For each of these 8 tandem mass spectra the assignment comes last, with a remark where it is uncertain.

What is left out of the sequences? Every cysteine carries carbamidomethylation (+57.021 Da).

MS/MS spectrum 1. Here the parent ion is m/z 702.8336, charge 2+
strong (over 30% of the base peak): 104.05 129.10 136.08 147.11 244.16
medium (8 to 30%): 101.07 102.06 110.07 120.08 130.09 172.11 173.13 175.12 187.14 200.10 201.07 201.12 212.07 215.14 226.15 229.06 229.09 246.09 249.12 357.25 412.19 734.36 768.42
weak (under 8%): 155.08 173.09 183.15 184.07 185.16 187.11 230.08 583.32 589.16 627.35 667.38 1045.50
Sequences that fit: {"MNNNYTFYLPK": "99%"}
Molecular formula: C65H93N15O18S; Bond coverage: 6 of 10; Order not shown by the fragments: M1-N2, N3-Y5, F7-Y8
Peaks accounted for: imm. M (104.05), imm. F (120.08), y1-H2O (129.10), y1-NH3 (130.09), imm. Y (136.08), y1 (147.11), y2-H2O (226.15), b2-NH3 (229.06), int. NN (229.09), y2 (244.16), b2 (246.09), int. TF (249.12), y3 (357.25), int. YTF (412.19), y5 (667.38), y6 (768.42)

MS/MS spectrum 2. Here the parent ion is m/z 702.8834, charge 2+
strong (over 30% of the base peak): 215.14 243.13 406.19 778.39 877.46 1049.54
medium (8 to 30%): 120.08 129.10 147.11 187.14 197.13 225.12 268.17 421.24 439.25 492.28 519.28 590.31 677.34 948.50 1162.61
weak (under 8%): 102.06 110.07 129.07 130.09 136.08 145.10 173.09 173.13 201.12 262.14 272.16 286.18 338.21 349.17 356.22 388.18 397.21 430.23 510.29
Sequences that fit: {"EILTAVTSAIGSDK": "99%"}
Molecular formula: C60H105N15O23; Bond coverage: 12 of 13; Order not shown by the fragments: E1-I2
Peaks accounted for: a1 (102.06), y1-H2O (129.10), y1-NH3 (130.09), int. TA-CO (145.10), y1 (147.11), int. TA (173.09), int. VT-CO (173.13), int. VT (201.12), a2 (215.14), b2-H2O (225.12), b2 (243.13), y2 (262.14), int. LTA-H2O (268.17), int. TAV (272.16), int. LTA (286.18), b3-H2O (338.21), y3 (349.17), b3 (356.22), y4-H2O (388.18), y4 (406.19), y9-H2O++ (430.23), b4-H2O (439.25), b5-H2O (510.29), y5 (519.28), y6 (590.31), y7 (677.34), y8 (778.39), y9 (877.46), y10 (948.50), y11 (1049.54)

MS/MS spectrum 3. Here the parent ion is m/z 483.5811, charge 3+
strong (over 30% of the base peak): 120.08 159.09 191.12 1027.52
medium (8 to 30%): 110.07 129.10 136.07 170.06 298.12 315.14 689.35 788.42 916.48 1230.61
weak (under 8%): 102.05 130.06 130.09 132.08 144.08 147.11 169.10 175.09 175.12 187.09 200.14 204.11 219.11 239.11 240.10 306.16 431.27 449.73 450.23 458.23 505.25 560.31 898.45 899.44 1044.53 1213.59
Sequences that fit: {"AFWQQVEEQRK": "99%"}
Molecular formula: C65H97N19O19; Bond coverage: 8 of 10; Order not shown by the fragments: A1-F2, Q9-R10
Peaks accounted for: imm. E (102.05), imm. F (120.08), y1-H2O (129.10), y1-NH3 (130.09), y1 (147.11), imm. W (159.09), a2 (191.12), b2 (219.11), int. WQ (315.14), y3 (431.27), y7-H2O++ (449.73), y7-NH3++ (450.23), y4 (560.31), y5 (689.35), y6 (788.42), y7-H2O (898.45), y7-NH3 (899.44), y7 (916.48), y8-NH3 (1027.52), y8 (1044.53), y9-NH3 (1213.59), y9 (1230.61)

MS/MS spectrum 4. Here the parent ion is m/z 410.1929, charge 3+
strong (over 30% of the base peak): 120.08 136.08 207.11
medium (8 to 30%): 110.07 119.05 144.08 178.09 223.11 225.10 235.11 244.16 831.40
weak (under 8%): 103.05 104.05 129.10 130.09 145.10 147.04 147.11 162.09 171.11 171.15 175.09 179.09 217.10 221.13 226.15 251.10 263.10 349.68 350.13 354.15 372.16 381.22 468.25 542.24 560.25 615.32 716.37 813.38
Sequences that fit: {"YSFDTFSHPK": "99%"}
Molecular formula: C58H77N13O17; Bond coverage: 8 of 9; Order not shown by the fragments: Y1-S2
Peaks accounted for: imm. H (110.07), imm. F (120.08), y1-H2O (129.10), y1-NH3 (130.09), imm. Y (136.08), y1 (147.11), int. SF-CO (207.11), int. SF-H2O (217.10), a2 (223.11), int. SH (225.10), y2-H2O (226.15), int. SF (235.11), y2 (244.16), b2 (251.10), int. FD (263.10), y6-H2O++ (349.68), int. SFD (350.13), int. FSH-H2O (354.15), int. FSH (372.16), y3 (381.22), y4 (468.25), y5 (615.32), y6 (716.37), y7-H2O (813.38), y7 (831.40)

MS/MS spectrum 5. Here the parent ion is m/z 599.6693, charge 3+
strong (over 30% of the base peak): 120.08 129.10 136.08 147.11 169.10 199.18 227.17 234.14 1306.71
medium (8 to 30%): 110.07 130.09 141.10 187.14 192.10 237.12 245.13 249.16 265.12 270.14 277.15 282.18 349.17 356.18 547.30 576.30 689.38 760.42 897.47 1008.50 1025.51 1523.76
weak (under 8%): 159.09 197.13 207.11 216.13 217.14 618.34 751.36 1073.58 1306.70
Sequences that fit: {"ILYTPAIQHAINIDSK": "99%"}
Molecular formula: C82H133N21O24; Bond coverage: 9 of 15; Order not shown by the fragments: Y3-T4, P5-Q8, N12-I13
Peaks accounted for: imm. H (110.07), y1-H2O (129.10), y1-NH3 (130.09), imm. Y (136.08), int. PA-CO (141.10), y1 (147.11), int. PA (169.10), a2 (199.18), y2-H2O (216.13), b2 (227.17), y2 (234.14), int. YT-CO (237.12), int. LY-CO (249.16), int. YT (265.12), int. TPA (270.14), int. LY (277.15), int. PAI (282.18), y3 (349.17), int. PAIQH (547.30), y5 (576.30), int. PAIQHA (618.34), y6 (689.38), y7 (760.42), y8 (897.47), y9-NH3 (1008.50), y12 (1306.71)

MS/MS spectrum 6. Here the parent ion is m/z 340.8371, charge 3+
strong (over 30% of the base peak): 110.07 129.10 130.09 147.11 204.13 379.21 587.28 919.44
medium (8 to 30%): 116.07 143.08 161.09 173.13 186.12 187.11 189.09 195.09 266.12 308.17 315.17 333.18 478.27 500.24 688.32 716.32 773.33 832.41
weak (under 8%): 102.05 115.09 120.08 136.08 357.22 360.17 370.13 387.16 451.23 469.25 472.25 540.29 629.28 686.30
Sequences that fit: {"TSLRDDEGK": "99%"}
Molecular formula: C40H69N13O18; Bond coverage: 6 of 8; Order not shown by the fragments: R4-D6
Peaks accounted for: imm. E (102.05), y1-H2O (129.10), y1-NH3 (130.09), y1 (147.11), a2 (161.09), y2-H2O (186.12), y2-NH3 (187.11), b2 (189.09), y2 (204.13), y3-H2O (315.17), y3 (333.18), int. SLR (357.22), y6++ (360.17), int. RDD (387.16), int. SLRD (472.25), int. LRDD (500.24), b6 (688.32), y7 (832.41), y8 (919.44)

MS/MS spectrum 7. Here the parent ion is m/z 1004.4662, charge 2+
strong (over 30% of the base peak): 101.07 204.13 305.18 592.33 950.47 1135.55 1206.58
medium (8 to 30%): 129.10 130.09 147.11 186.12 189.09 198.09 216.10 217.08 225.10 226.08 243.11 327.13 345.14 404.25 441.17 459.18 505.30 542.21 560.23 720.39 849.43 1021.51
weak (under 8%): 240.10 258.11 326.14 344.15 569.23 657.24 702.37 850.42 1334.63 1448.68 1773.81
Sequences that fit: {"SEQNTNQANATEQSTVTGK": "99%"}
Molecular formula: C78H130N26O36; Bond coverage: 17 of 18; Order not shown by the fragments: S1-E2
Peaks accounted for: imm. Q (101.07), y1-H2O (129.10), y1-NH3 (130.09), y1 (147.11), y2-H2O (186.12), a2 (189.09), int. NT-H2O (198.09), y2 (204.13), int. NT (216.10), b2 (217.08), int. EQ-H2O (240.10), int. QN (243.11), int. EQ (258.11), y3 (305.18), int. QNT-H2O (326.14), b3-H2O (327.13), int. QNT (344.15), b3 (345.14), y4 (404.25), b4-H2O (441.17), b4 (459.18), y5 (505.30), b5 (560.23), y6 (592.33), b6-NH3 (657.24), y7-H2O (702.37), y7 (720.39), y8 (849.43), y9 (950.47), y10 (1021.51), y11 (1135.55), y12 (1206.58), y13 (1334.63), y14 (1448.68), y17-H2O (1773.81)

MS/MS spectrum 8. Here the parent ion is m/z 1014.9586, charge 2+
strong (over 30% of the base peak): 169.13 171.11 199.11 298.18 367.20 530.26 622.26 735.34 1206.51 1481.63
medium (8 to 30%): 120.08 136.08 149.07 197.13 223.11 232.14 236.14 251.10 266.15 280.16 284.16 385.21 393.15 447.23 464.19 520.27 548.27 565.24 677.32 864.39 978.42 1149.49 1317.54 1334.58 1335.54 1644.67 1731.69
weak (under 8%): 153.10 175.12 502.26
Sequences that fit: {"TPVSYLESDSDEDIPM[Oxidation]SK": "60%"}
Peaks accounted for: imm. Y (136.08), a2 (171.11), b2 (199.11), int. PVS-H2O (266.15), b3-H2O (280.16), int. PVS (284.16), b3 (298.18), b4-H2O (367.20), b4 (385.21), a5 (520.27), b5-H2O (530.26), b5 (548.27), y13 (1481.63), y14 (1644.67), y15 (1731.69)

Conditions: Enzymatic digestion was performed using trypsin. Recorded on Q Exactive. Where isotope peaks gave a fragment's charge, it was converted to its singly charged m/z.